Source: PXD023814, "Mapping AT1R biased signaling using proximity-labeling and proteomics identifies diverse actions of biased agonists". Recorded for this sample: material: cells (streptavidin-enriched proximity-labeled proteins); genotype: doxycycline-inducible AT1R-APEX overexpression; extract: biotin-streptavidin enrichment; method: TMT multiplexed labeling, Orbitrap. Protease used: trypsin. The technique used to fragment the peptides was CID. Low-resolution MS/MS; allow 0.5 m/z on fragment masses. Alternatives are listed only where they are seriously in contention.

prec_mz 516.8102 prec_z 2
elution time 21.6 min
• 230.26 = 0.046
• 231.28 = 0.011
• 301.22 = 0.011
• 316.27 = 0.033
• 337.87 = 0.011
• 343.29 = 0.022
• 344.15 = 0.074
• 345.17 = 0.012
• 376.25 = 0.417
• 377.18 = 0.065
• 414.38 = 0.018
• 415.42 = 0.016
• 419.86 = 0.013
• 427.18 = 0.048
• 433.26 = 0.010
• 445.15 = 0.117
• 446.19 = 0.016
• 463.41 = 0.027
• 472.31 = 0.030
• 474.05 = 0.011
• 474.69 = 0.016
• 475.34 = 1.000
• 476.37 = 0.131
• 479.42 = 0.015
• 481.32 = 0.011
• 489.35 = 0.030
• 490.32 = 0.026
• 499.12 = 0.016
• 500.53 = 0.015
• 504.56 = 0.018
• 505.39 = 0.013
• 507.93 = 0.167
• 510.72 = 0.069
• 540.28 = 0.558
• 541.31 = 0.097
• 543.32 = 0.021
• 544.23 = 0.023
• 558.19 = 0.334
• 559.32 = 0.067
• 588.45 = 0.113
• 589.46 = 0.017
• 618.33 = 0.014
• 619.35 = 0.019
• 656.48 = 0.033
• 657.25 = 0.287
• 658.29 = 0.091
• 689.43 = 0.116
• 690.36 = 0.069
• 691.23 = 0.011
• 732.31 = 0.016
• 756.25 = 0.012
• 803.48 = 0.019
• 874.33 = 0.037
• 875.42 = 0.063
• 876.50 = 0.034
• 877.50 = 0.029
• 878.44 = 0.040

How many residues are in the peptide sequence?
7 residues long.

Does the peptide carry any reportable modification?
Yes. What should be reported: acetylation on the N-terminus and a TMT 6/10/11-plex tag on K7.

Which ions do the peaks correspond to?
- 376.25: y1
- 475.34: y2
- 588.45: y3
- 689.43: y4
- 344.15: b3
- 445.15: b4
- 558.19: b5
- 657.25: b6
- 427.18: b4-H2O
- 540.28: b5-H2O
- 316.27: a3
- 507.93: p-H2O++
- 377.18: y1 isotope
- 446.19: b4 isotope
- 476.37: y2 isotope
- 541.31: b5-H2O isotope
- 559.32: b5 isotope
- 589.46: y3 isotope
- 658.29: b6 isotope
- 690.36: y4 isotope

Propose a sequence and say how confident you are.
1) [Acetyl]-SDVTIVK[TMT6plex] - 0.95

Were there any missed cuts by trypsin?
No missed sites.

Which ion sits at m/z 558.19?
The signal at m/z 558.19 corresponds to b5, namely the first 5 residues (SDVTI), charge 1+.

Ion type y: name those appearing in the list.
y1, y2, y3 and y4.